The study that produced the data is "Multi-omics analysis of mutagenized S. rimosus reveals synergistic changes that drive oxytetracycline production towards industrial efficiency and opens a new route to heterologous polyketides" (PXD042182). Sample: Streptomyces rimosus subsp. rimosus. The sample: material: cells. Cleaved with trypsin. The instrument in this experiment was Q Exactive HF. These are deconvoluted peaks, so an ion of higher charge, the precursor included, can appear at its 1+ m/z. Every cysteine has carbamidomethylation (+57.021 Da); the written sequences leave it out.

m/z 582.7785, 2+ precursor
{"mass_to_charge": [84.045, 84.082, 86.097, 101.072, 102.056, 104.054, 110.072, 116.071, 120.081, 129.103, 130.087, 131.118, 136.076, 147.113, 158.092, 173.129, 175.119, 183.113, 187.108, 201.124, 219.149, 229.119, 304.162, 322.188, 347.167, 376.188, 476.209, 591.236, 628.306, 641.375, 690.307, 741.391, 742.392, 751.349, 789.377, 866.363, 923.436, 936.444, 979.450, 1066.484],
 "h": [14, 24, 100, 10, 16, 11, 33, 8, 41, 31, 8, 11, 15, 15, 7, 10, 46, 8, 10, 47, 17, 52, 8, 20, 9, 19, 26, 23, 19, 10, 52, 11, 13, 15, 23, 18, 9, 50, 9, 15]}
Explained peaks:
| m/z | ion |
|---|---|
| 175.119 | y1 +R |
| 347.167 | y3 +GD |
| 476.209 | y4 +E |
| 591.236 | y5 +D |
| 690.307 | y6 +V |
| 789.377 | y7 +V |
| 936.444 | y8 +F |
| 229.119 | b2 +VE |
| 376.188 | b3 +F |
| 158.092 | y1-NH3 |
| 201.124 | a2 |
| 84.045 | immonium E-H2O |
| 102.056 | immonium E |
| 120.081 | immonium F |
Candidate: VEFVVDEGDR
Confidence in the match: 99%
Calculated mass: 1163.5459 Da | Error: -2.9 ppm | Intensity explained: 48% | Backbone bonds with an ion: 7 of 9 | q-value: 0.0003 | Species: Streptomyces rimosus | Neutral mass: 1163.542 Da